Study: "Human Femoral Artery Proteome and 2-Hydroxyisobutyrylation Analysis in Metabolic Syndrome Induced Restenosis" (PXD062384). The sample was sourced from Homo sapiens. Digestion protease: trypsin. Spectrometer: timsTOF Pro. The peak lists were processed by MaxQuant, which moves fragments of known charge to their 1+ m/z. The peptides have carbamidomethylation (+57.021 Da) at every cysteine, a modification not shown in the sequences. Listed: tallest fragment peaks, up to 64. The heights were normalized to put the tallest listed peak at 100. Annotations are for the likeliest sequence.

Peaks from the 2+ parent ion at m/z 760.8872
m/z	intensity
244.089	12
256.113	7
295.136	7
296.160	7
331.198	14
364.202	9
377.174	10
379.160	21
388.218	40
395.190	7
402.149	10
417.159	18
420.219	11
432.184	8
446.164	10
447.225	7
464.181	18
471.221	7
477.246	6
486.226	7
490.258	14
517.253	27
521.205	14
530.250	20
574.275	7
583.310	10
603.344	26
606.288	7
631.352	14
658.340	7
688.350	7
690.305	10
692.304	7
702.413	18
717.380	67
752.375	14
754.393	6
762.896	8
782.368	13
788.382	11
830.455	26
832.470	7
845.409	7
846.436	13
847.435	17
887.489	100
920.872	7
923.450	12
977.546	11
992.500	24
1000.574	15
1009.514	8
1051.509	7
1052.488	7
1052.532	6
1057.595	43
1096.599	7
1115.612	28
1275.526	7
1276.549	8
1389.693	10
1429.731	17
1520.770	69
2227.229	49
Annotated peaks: 331.20 -> y3, 388.22 -> y4, 517.25 -> y5, 717.38 -> y7, 830.46 -> y8, 887.49 -> y9, 1000.57 -> y10, 1057.60 -> y11, 244.09 -> b3, 464.18 -> b5, 521.21 -> b6, 1096.60 -> y12-H2O, 446.16 -> b5-H2O, 752.38 -> precursor-NH3²⁺, 1520.77 -> precursor
Suggested sequence: N[Deamidated]AGYGGLGLSIEGPSK - fairly confident, 85% / another sequence or form - doubtful, 15%
PTMs: deamidation on N1; Molecular formula: C66H105N17O24; Theoretical neutral mass: 1519.7518 Da; Share of listed intensity explained: 46%; Bond coverage: 9 of 15; From protein: Filamin-C (FLNC, Q14315); Precursor neutral mass: 1519.760 Da; Order not shown by the fragments: N1-G3, Y4-G5, S10-I11, P14-K16